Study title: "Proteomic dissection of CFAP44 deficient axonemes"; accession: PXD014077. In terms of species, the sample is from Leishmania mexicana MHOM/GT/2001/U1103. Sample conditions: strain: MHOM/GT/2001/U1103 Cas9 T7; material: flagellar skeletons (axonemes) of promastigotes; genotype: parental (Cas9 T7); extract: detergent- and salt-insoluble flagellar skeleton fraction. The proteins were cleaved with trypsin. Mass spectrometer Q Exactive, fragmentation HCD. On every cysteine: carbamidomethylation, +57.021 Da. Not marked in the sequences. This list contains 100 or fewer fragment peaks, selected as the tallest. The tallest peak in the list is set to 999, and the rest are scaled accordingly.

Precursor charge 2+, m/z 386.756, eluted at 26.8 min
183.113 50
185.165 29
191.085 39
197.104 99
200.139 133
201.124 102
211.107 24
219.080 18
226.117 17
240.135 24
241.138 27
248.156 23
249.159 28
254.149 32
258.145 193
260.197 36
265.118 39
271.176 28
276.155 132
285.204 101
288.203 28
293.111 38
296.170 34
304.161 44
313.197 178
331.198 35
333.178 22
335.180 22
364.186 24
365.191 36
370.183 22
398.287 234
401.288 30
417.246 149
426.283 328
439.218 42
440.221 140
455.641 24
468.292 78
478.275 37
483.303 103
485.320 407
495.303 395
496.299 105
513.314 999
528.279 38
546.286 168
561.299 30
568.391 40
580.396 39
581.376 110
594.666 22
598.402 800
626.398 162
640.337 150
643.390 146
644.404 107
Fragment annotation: y2 +LK at 260.20, b3 +RGV at 313.20, b4 +L at 426.28, b5 +S at 513.31, b6 +L at 626.40, b2-NH3 at 197.10, b3-NH3 at 296.17, b5-H2O at 495.30, b5-H2O++ at 248.16, a3 at 285.20, a4 at 398.29, a5 at 485.32, a6 at 598.40, int LS-H2O at 183.11, int LS at 201.12
Assignment: RGVLSLK [0.70] / something unlisted [0.30]